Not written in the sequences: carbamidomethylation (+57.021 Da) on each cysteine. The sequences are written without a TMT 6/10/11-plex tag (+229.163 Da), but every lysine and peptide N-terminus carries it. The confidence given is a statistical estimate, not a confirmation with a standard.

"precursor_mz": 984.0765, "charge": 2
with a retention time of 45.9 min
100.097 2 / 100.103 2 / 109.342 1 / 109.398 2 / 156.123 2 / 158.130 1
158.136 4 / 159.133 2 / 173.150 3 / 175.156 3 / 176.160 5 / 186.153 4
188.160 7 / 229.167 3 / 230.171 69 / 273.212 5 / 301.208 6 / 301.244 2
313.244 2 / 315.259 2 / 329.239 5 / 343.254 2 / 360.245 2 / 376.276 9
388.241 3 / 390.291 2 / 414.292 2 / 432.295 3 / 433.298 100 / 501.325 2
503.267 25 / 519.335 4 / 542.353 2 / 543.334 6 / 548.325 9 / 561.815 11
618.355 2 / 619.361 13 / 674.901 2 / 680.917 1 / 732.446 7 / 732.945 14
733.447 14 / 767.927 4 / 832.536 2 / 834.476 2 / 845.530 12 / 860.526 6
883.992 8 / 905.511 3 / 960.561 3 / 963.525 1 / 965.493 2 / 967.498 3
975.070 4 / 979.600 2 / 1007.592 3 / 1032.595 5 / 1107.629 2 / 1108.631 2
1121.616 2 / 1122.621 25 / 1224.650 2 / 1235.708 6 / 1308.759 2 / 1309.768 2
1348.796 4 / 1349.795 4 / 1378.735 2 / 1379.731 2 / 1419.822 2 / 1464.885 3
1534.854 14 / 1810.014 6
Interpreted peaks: y1+ at 376.276 | y2+ at 433.298 | y3+ at 548.325 | y4+ at 619.361 | y5+ at 732.446 | y6+ at 845.530 | y7+ at 960.561 | y8+ at 1107.629 | y9+ at 1464.885 | y9++ at 732.945 | b1+ at 301.208 | b2+ at 388.241 | b3+ at 503.267 | b4+ at 860.526 | b5+ at 1007.592 | b6+ at 1122.621 | b6++ at 561.815 | b7+ at 1235.708 | b7++ at 618.355 | b8+ at 1348.796 | b8++ at 674.901 | b9+ at 1419.822 | b10+ at 1534.854 | b10++ at 767.927 | a1+ at 273.212 | a2+ at 360.245 | a4+ at 832.536 | a5+ at 979.600 | prec-H2O++ at 975.070 | int(KFDI) at 733.447 | tag ion at 230.171 | y8+ isotope at 1108.631 | b8+ isotope at 1349.795
Putative peptide: ASDKFDIIADGK (99%)
Mods: only the fixed ones
Theoretical neutral mass: 1966.1344 Da
Error: +2.1 ppm
Matched intensity: 77%
Bonds covered: 11 of 11
Precursor neutral mass: 1966.138 Da
Order not fixed by the main ion series: none

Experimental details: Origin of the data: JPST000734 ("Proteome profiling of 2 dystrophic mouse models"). Source species: Mus musculus. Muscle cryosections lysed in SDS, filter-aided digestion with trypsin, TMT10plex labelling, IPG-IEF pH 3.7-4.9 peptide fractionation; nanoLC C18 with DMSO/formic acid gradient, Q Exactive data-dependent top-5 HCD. Recorded for this sample: strain: C57BL/6 background; material: tibialis anterior muscle; health: mixed: healthy and Duchenne muscular dystrophy models; time: 16 weeks of age; multiplexed genotypes: wild type, mdx, mdx52 (3 mice each); fraction: IEF fraction 44. The proteins underwent trypsin digestion. The measurements used Q Exactive as the mass spectrometer and HCD for fragmentation.